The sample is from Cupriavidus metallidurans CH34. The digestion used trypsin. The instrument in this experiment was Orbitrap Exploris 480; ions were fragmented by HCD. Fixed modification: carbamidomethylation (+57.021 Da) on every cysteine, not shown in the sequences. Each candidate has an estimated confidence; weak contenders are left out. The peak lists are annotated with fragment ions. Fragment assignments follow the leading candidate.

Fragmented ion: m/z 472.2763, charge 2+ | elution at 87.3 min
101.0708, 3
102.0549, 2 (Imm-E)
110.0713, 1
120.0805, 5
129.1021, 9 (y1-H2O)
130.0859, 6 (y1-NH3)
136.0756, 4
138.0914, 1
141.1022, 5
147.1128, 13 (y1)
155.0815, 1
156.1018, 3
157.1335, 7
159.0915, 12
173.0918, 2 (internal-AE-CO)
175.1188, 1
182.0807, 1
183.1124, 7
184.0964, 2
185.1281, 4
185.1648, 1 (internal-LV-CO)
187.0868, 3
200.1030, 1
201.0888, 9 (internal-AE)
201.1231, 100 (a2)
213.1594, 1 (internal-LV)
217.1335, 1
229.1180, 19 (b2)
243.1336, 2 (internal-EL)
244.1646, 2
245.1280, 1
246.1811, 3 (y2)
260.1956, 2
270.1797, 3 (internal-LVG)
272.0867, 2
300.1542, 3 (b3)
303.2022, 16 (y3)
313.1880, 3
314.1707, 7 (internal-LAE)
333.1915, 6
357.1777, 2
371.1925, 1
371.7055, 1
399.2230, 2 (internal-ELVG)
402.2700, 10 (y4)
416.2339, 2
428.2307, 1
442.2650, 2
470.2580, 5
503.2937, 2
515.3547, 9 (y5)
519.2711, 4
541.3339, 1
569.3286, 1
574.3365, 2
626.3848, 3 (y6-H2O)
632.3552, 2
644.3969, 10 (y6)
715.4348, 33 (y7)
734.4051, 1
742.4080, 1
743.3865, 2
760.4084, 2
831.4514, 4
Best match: DLAELVGVK - 0.99
Molecular formula: C42H74N10O14
Bonds covered: 7 of 8
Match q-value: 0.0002
Probable co-eluting peptide: LAQLWWK [z=2] - b2 at 185.1281; b3 at 313.1880; y2 at 333.1915; y3 at 519.2711; y4 at 632.3552; y5 at 760.4084; y6 at 831.4514